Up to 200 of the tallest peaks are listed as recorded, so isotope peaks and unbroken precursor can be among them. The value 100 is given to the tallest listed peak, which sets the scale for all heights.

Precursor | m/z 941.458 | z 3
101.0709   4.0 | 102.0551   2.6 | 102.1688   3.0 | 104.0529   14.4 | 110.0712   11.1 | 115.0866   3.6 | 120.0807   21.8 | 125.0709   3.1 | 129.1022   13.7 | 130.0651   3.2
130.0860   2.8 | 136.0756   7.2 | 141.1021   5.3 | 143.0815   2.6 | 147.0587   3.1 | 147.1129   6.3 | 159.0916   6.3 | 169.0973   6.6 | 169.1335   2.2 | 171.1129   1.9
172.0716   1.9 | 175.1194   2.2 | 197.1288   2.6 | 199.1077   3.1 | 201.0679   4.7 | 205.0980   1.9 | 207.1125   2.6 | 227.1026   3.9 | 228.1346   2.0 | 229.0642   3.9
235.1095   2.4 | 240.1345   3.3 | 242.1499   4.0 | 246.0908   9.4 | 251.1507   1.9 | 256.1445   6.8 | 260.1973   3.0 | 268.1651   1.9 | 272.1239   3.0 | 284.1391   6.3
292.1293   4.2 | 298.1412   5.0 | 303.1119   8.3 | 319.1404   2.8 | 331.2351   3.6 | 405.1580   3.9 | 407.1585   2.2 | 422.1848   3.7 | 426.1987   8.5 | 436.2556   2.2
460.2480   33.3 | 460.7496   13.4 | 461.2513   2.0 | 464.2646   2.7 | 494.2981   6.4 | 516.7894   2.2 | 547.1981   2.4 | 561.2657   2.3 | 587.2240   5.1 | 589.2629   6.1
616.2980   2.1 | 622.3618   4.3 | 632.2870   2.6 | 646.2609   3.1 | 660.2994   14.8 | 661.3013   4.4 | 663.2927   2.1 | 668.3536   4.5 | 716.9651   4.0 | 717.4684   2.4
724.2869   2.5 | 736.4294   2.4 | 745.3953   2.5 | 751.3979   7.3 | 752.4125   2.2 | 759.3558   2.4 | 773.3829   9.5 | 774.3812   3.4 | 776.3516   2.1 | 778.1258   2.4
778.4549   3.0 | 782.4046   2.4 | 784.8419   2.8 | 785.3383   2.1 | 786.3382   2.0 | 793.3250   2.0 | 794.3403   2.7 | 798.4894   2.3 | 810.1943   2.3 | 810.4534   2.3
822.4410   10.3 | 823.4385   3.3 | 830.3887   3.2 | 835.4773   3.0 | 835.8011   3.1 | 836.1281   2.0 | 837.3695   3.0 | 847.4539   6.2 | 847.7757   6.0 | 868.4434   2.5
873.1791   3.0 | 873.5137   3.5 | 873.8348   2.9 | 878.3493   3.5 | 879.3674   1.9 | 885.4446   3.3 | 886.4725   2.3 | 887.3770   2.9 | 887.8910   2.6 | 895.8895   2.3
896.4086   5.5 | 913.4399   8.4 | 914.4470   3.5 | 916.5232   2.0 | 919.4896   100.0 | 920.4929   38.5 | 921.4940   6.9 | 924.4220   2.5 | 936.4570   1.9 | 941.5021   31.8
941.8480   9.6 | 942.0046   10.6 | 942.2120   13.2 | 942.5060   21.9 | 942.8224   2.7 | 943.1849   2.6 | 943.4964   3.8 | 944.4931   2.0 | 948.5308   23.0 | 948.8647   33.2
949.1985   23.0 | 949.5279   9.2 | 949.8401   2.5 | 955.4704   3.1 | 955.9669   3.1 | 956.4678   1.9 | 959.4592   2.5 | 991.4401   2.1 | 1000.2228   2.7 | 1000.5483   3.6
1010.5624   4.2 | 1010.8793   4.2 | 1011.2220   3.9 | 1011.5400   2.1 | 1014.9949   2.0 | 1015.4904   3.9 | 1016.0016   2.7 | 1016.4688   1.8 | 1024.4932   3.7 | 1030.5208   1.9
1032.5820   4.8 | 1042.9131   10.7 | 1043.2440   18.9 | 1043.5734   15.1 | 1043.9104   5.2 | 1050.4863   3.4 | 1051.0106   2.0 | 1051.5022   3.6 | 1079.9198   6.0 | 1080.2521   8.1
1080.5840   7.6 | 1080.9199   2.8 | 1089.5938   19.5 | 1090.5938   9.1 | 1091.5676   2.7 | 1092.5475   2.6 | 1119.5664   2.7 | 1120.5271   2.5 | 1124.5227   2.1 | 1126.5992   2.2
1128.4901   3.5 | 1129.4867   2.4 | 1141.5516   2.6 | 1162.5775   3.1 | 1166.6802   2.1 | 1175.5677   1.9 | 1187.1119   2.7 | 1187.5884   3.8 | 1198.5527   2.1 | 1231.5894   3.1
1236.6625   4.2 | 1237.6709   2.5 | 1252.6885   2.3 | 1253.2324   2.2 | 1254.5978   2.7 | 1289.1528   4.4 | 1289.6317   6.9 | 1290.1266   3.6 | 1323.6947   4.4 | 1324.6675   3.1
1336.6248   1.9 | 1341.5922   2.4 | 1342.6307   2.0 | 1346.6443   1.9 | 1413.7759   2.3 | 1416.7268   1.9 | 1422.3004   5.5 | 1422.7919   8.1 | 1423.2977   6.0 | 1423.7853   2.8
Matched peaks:
y1 +K: 147.1129
y2 +I: 260.1973
y3 +A: 331.2351
y4 +Y: 494.2981
y5 +Q: 622.3618
y6 +E: 751.3979
y7 +A: 822.4410
y8 +P: 919.4896
y8 2+: 460.2480
y9 +L: 1032.5820
y9 2+: 516.7894
y10 +G: 1089.5938
y11 +F: 1236.6625
y12 +S: 1323.6947
y17 2+: 955.4704
b2 +MN: 246.0908
b3 +G: 303.1119
b6 +FNV: 663.2927
b8 +LH: 913.4399
b11 +PMG: 1198.5527
b16 2+: 895.8895
y1-H2O: 129.1022
y1-NH3: 130.0860
y18-H2O 2+: 1014.9949
y18-NH3 2+: 1015.4904
b2-NH3: 229.0642
b5-NH3: 547.1981
b6-NH3: 646.2609
b7-NH3: 759.3558
b8-NH3: 896.4086
b14-H2O 2+: 784.8419
b16-NH3 2+: 887.3770
a8: 885.4446
PA-CO internal: 141.1021
PA internal: 169.0973
GL internal: 171.1129
NG internal: 172.0716
GF internal: 205.0980
SF-CO internal: 207.1125
SF internal: 235.1095
LH internal: 251.1507
GLP internal: 268.1651
QY internal: 292.1293
PAE internal: 298.1412
NGF internal: 319.1404
DSFG internal: 407.1585
PAEQ internal: 426.1987
NVLH internal: 464.2646
PAEQY internal: 589.2629
PAEQYA internal: 660.2994
Q immonium: 101.0709
E immonium: 102.0551
M immonium: 104.0529
H immonium: 110.0712
F immonium: 120.0807
Y immonium: 136.0756
W immonium: 159.0916
y8 2+ 13C: 460.7496
y8 2+ 13C2: 461.2513
PAEQYA internal 13C: 661.3013
b14-H2O 2+ 13C: 785.3383
y7 13C: 823.4385
b8 13C: 914.4470
y8 13C: 920.4929
y8 13C2: 921.4940
y17 2+ 13C: 955.9669
y17 2+ 13C2: 956.4678
y10 13C: 1090.5938
y11 13C: 1237.6709
Candidate: MNGFNVLHPMGWDSFGLPAEQYAIK
Match probability: 0.99
Other possibilities: none
Mods: none; Calculated mass: 2821.3356 Da; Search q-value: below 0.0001; Order not shown by the fragments: M1-N2, F4-V6, L7-H8, P9-G11, W12-D13

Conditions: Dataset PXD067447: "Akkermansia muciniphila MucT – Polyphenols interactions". Sample from Akkermansia muciniphila ATCC BAA-835. The sample: strain: MucT (ATCC BAA-835); material: cells; medium: basal medium; treatment: vehicle control; time: 21 h. Proteins were cut into peptides with trypsin. Instrument and fragmentation method: Orbitrap Exploris 480, HCD.